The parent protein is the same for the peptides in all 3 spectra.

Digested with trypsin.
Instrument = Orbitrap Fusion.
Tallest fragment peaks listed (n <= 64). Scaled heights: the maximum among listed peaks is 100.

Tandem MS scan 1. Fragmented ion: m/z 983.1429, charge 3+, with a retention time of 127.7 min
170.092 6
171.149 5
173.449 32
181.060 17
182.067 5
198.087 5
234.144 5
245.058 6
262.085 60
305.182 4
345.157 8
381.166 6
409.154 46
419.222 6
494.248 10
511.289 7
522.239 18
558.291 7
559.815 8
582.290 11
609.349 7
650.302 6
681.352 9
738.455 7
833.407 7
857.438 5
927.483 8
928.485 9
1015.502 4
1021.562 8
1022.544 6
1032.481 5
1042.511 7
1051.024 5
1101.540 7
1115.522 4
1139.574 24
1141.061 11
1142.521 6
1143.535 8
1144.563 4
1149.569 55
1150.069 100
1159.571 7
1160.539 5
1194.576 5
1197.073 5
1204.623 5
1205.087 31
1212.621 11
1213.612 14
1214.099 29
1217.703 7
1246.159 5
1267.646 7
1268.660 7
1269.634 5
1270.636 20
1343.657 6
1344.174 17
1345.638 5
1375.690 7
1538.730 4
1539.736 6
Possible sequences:
1. NM(+15.99)FIQPTAEELENFKPDFVVYNASK, probability 0.99
Peak assignments: 198.087 [b2-CH4SO]; 234.144 [y2]; 245.058 [b2-NH3]; 262.085 [b2]; 305.182 [y3]; 345.157 [b3-CH4SO]; 381.166 [a3]; 409.154 [b3]; 419.222 [y4]; 522.239 [b4]; 558.291 [PDFVV internal]; 582.290 [y5]; 650.302 [b5]; 681.352 [y6]; 927.483 [y8]; 928.485 [y8 13C]; 1042.511 [y9]; 1139.574 [y10]; 1141.061 [y20-NH3 2+]; 1149.569 [y20 2+]; 1150.069 [y20 2+ 13C]; 1205.087 [y21-NH3 2+]; 1213.612 [y21 2+]; 1267.646 [y11]; 1343.657 [y23 2+]

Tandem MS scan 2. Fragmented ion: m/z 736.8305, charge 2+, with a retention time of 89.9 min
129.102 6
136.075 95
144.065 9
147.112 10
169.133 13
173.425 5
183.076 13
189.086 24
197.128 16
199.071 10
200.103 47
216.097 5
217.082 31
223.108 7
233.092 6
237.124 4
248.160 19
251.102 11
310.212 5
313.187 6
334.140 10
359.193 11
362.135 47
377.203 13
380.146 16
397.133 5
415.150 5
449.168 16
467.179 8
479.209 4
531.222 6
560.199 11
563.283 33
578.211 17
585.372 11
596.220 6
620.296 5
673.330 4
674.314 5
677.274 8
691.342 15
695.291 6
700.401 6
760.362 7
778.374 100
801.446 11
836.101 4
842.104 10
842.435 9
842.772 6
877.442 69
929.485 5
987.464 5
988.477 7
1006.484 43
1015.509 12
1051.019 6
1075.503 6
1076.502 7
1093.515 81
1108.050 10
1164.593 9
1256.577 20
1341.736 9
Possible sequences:
1. DTYSEVSQWETK, probability 0.99
Peak assignments: 129.102 [y1-H2O]; 136.075 [imm. Y]; 147.112 [y1]; 189.086 [a2]; 199.071 [b2-H2O]; 216.097 [SQ internal]; 217.082 [b2]; 223.108 [YS-CO internal]; 233.092 [YS-H2O internal]; 248.160 [y2]; 251.102 [YS internal]; 359.193 [y3-H2O]; 362.135 [b3-H2O]; 377.203 [y3]; 380.146 [b3]; 449.168 [b4-H2O]; 467.179 [b4]; 531.222 [SQWE internal]; 563.283 [y4]; 578.211 [b5-H2O]; 596.220 [b5]; 673.330 [y5-H2O]; 674.314 [y5-NH3]; 677.274 [b6-H2O]; 691.342 [y5]; 695.291 [b6]; 760.362 [y6-H2O]; 778.374 [y6]; 877.442 [y7]; 988.477 [y8-H2O]; 1006.484 [y8]; 1075.503 [y9-H2O]; 1076.502 [y9-NH3]; 1093.515 [y9]; 1256.577 [y10]

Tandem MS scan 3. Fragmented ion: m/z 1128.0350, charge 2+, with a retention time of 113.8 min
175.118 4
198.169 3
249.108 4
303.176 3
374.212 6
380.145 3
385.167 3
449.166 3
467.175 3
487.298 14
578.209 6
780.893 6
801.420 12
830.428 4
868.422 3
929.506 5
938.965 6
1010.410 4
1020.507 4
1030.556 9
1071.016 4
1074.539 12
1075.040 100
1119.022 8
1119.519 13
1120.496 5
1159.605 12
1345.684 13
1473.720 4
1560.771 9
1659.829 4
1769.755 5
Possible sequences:
1. DTYSEVSQWETKAQDLAQR, probability 0.99
Peak assignments: 175.118 [y1]; 303.176 [y2]; 374.212 [y3]; 380.145 [b3]; 449.166 [b4-H2O]; 467.175 [b4]; 487.298 [y4]; 578.209 [b5-H2O]; 780.893 [y13 2+]; 801.420 [y7]; 830.428 [y14 2+]; 929.506 [y8]; 1030.556 [y9]; 1119.022 [p-H2O 2+]; 1119.519 [p-NH3 2+]; 1159.605 [y10]; 1345.684 [y11]; 1473.720 [y12]; 1560.771 [y13]; 1659.829 [y14]

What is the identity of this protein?
Phosphoenolpyruvate carboxykinase (ATP) (pckA, A0A3E2VHP9, Enterocloster citroniae).

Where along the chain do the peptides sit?
NMFIQPTAEELENFKPDFVVYNASK (143-167), DTYSEVSQWETK (492-503), DTYSEVSQWETKAQDLAQR (492-510).

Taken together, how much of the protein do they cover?
They cover 8% of the protein, 44 of its 534 residues.